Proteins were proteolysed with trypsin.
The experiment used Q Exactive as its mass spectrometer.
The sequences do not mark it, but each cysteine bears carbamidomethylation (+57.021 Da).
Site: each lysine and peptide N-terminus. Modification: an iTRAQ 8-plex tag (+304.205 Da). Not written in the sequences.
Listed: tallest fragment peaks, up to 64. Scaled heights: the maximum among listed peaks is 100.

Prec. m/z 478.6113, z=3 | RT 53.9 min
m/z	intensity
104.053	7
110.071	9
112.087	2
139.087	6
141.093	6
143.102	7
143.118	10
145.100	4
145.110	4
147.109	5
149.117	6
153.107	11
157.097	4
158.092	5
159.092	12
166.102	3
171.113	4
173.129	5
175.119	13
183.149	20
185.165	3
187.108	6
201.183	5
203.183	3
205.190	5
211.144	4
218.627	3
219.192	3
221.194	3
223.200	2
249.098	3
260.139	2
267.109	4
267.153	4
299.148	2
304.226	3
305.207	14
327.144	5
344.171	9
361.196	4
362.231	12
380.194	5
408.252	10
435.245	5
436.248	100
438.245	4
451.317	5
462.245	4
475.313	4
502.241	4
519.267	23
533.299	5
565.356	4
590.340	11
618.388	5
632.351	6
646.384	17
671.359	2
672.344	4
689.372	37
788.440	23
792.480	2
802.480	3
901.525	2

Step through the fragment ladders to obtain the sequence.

Precursor m/z = 478.6113, charge = 3+, neutral mass = 1432.812 Da.

y ladder as read from the C-terminus, with water plus a proton (19.018) as the base:
y1 175.119: +156.101 = R
y2 361.196: +186.077 = W
y3 462.245: +101.049 = T
y4 519.267: +57.022 = G
y5 632.351: +113.084 = L/I
y6 689.372: +57.021 = G
y7 788.440: +99.068 = V
y8 901.525: +113.085 = L/I
Taking the last y ion from MH+ leaves 532.29 = a mass that would fit M + P, or N + N, after taking off the terminal +304.21

From a start of one proton (1.007), the b ions read from the N-terminal end:
b1 436.248: +435.241 = M with the terminal +304.21
b2 533.299: +97.051 = P
b3 646.384: +113.085 = L/I
b? 802.480: +156.096 = a mass that would fit R, or G + V

The peptide that matches is MPIVGLGTWR, with a calculated mass of 1432.817 Da. The masses do not tell L from I, so that choice is not read from the ladders.

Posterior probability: 99%
Peak labels:
| m/z | ion |
|---|---|
| 436.248 | b1 |
| 689.372 | y6 |
| 519.267 | y4 |
| 788.440 | y7 |
| 183.149 | int PI-CO |
| 646.384 | b3 |
| 175.119 | y1 |
| 159.092 | imm. W |
| 408.252 | a1 |
| 143.118 | int GL-CO |
| 344.171 | y2-NH3 |
| 104.053 | imm. M |
| 632.351 | y5 |
| 618.388 | a3 |
| 158.092 | y1-NH3 |
| 533.299 | b2 |
| 211.144 | int PI |
| 462.245 | y3 |
| 171.113 | int GL |
| 502.241 | y4-NH3 |
| 672.344 | y6-NH3 |
| 157.097 | int VG |
| 361.196 | y2 |
| 802.480 | b5 |
| 671.359 | y6-H2O |
| 112.087 | imm. R-NH3 |
| 260.139 | y4 2+ |
| 901.525 | y8 |